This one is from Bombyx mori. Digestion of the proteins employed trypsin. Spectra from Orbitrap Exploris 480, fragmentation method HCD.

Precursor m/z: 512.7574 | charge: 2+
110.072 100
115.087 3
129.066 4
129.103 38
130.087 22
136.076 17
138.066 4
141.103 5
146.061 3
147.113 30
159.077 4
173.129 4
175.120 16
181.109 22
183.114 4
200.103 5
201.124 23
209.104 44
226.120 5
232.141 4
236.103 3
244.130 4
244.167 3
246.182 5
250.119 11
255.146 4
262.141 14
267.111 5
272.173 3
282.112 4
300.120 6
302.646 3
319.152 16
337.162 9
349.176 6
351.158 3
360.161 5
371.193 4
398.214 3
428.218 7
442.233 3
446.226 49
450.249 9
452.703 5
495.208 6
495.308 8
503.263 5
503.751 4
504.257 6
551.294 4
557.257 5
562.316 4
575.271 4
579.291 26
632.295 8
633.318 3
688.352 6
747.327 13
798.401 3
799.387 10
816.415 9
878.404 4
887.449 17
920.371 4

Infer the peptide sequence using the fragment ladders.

The precursor is at m/z 512.7574, its charge is 2+, and its neutral mass is 1023.500 Da.

The y series goes from the C-terminus, and its starting value is water plus a proton (19.018):
y1 147.113: +128.095 = K
y2 262.141: +115.028 = D
y3 349.176: +87.035 = S
y4 446.226: +97.050 = P
y5 575.271: +129.045 = E
y6 688.352: +113.081 = L/I
y7 816.415: +128.063 = Q
y8 887.449: +71.034 = A
Mass difference, last y ion to MH+: 137.06 = H

Beginning at a proton (1.007), read the b ions from the N-terminus:
b2 209.104: +208.097 = maybe A + H; order not shown
b3 337.162: +128.058 = Q
b4 450.249: +113.087 = L/I
b5 579.291: +129.042 = E
b? 878.404: +299.113 = a stretch that the mass alone does not identify
The gap from the last b ion to the whole peptide (MH+, less water) is 128.09, which corresponds to K

The match is HAQLEPSDK (calculated mass 1023.499 Da). The ladders do not distinguish L from I.

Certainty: 99%
Fragment assignments: imm. H (110.072), y1-H2O (129.103), y1-NH3 (130.087), y1 (147.113), a2 (181.109), int. AQ (200.103), b2 (209.104), y2-H2O (244.130), y2 (262.141), int. PSD-H2O (282.112), int. PSD (300.120), b3-H2O (319.152), b3 (337.162), y3 (349.176), int. QLE (371.193), y4-H2O (428.218), int. AQLE (442.233), y4 (446.226), b4 (450.249), precursor-H2O²⁺ (503.751), a5 (551.294), y5-H2O (557.257), y5 (575.271), b5 (579.291), y6 (688.352), y7-H2O (798.401), y7-NH3 (799.387), y7 (816.415), b8 (878.404), y8 (887.449)